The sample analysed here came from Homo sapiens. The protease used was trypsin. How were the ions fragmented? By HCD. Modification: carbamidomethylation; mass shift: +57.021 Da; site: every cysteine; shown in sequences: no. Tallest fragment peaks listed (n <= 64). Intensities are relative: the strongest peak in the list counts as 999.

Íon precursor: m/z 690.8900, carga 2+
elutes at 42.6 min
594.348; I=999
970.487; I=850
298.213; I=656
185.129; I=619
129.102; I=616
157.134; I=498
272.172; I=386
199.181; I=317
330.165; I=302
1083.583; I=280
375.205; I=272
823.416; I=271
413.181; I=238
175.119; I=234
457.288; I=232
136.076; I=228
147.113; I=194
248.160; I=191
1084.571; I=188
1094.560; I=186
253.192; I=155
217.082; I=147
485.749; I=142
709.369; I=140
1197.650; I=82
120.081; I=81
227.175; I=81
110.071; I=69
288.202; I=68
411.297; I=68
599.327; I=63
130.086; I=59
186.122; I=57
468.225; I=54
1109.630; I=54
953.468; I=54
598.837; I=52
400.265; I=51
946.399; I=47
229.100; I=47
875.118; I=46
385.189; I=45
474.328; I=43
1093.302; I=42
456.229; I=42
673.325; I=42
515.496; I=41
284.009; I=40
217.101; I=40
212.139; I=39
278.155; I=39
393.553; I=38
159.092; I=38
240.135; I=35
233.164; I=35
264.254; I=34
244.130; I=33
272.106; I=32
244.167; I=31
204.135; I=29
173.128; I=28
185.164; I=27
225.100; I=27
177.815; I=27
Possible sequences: {"AILIFNN(+0.98)HGKPR": "99%"}
Modified residues: deamidation on N7
Formula: C63H101N19O16
Precursor error: -1.4 ppm
Share of listed intensity explained: 60%
Bond coverage: 10 of 11
From protein: AP-3 complex subunit sigma-1 (AP3S1, Q92572)
Location: 4-15
Protein's organism: Homo sapiens
Observed mass: 1379.765 Da
Stretches of unproven order: A1-I2
Peak identities:
y1	175.119
y2	272.172
y3	400.265
y4	457.288
y5	594.348
y6	709.369
y7	823.416
y8	970.487
y8^2	485.749
y10^2	598.837
b2	185.129
b3	298.213
b4	411.297
y8-NH3	953.468
a2	157.134
int. GK	186.122
int. IL-CO	199.181
int. IL	227.175
int. IFN	375.205
imm H	110.071
imm F	120.081